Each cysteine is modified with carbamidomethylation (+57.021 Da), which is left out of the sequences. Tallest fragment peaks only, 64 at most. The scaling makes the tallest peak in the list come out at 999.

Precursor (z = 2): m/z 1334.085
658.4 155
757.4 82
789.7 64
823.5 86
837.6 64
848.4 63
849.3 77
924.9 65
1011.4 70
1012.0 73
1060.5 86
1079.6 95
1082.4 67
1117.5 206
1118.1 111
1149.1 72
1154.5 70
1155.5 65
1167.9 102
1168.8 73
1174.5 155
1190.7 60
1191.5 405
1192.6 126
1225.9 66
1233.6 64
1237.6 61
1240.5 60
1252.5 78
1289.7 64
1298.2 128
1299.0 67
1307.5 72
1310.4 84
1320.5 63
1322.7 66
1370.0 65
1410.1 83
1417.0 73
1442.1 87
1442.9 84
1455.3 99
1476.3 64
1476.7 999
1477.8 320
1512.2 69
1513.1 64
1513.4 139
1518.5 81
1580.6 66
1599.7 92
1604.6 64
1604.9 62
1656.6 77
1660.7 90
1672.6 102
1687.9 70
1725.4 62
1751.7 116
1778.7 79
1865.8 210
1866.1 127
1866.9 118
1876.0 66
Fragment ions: 658.4 is y6-NH3; 849.3 is y8; 1079.6 is y10; 1117.5 is y22 2+; 1174.5 is b11-NH3; 1191.5 is b11; 1192.6 is b11 M+1; 1233.6 is y12-H2O; 1322.7 is y13; 1476.7 is y15; 1477.8 is y15 M+1; 1604.6 is y16; 1751.7 is y17; 1865.8 is y18
Call: GCTDPSAINFQPGATADDSSCVAAVR (confidence 90%)
Modifications: only the fixed ones
Theoretical neutral mass: 2666.1701 Da
Share of listed intensity explained: 44%
Cleavages seen: 8 of 25
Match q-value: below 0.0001
Measured neutral mass: 2666.155 Da
Residues whose order the peaks leave open: G1-D4, P5-I8, P12-G13, A14-A16, S19-R26

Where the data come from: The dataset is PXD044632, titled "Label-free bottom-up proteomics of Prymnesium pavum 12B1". The sample analysed here came from Prymnesium parvum. Conditions of this sample: strain: 12B1; material: lyophilized cell pellet; extract: tryptic peptides (urea/SDS lysate). The protease here was trypsin. Instrument used: Orbitrap Fusion. Fragmentation used: CID. Fragment tolerance: 0.5 m/z.